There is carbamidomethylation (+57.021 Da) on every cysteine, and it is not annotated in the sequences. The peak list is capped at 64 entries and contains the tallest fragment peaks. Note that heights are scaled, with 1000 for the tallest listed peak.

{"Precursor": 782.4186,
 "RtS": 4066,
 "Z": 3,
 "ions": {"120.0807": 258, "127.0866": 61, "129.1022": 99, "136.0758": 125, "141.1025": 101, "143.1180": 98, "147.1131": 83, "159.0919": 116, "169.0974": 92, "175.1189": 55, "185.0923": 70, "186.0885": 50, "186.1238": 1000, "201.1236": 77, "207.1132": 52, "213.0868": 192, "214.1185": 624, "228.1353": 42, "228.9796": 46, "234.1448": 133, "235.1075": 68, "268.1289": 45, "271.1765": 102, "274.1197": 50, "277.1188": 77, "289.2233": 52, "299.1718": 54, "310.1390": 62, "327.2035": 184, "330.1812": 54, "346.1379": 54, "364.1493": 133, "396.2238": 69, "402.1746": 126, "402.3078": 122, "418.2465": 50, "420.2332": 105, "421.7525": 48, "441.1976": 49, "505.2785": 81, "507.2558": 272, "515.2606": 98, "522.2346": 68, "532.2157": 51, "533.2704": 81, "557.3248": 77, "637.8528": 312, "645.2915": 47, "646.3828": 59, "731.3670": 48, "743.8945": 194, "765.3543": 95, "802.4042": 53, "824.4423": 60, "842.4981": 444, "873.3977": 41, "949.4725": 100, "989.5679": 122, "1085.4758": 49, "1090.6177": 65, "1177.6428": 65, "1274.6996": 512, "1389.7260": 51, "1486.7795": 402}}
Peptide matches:
1) NVISFAGGLPDPSTFPVEDIK[+14.0157]K (confidence 90%)
Error: +1.1 ppm | Residues the ladder does not order: N1-V2, S4-L9, P16-V17, E18-D19
Ion assignments: y_1 at 147.1131; y_2 at 289.2233; y_3 at 402.3078; y_5 at 646.3828; y_7 at 842.4981; y_7²⁺ at 421.7525; y_8 at 989.5679; y_9 at 1090.6177; y_10 at 1177.6428; y_11 at 1274.6996; y_11²⁺ at 637.8528; y_12 at 1389.7260; y_13 at 1486.7795; y_13²⁺ at 743.8945; b_2 at 214.1185; b_3 at 327.2035; y_1-H2O at 129.1022; b_4-H2O at 396.2238; a_2 at 186.1238; internal PS at 185.0923; internal AGG at 186.0885; internal IS at 201.1236; internal SF-CO at 207.1132; internal PD at 213.0868; internal GGL at 228.1353; internal SF at 235.1075; internal AGGL at 299.1718; internal PDP at 310.1390; internal PVED at 441.1976; internal PDPSTF at 645.2915; imm(F) at 120.0807

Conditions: The sample: organism: Metallosphaera javensis and Candidatus Micrarchaeota ARM-1; material: whole cells; treatment: co-culture with symbiont ARM-1. Proteins were cut into peptides with trypsin. The mass spectrometer used was Orbitrap Exploris 480, with HCD as the fragmentation method.